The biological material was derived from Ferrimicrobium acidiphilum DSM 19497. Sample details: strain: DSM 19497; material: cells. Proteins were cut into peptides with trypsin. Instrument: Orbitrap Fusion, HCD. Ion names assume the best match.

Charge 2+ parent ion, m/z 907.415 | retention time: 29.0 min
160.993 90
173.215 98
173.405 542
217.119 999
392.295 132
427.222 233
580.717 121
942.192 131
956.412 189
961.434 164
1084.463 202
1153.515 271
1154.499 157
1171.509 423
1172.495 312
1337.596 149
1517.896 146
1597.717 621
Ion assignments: 217.119 [y2], 427.222 [internal-PSLE], 956.412 [b8], 1084.463 [b9], 1171.509 [b10], 1597.717 [b14]
Peptide matches:
1. AVFHEQEDQSPSLEPT [90%]
Molecular formula: C78H116N20O30 | Calculated mass: 1812.8166 Da | Bonds covered: 4 of 15 | Protein match: Uncharacterized protein (FEAC_14840, A0A0D8FWP8) | Location: 222-237 | Organism: Ferrimicrobium acidiphilum | Precursor neutral mass: 1812.815 Da | Specificity: one end was not made by the enzyme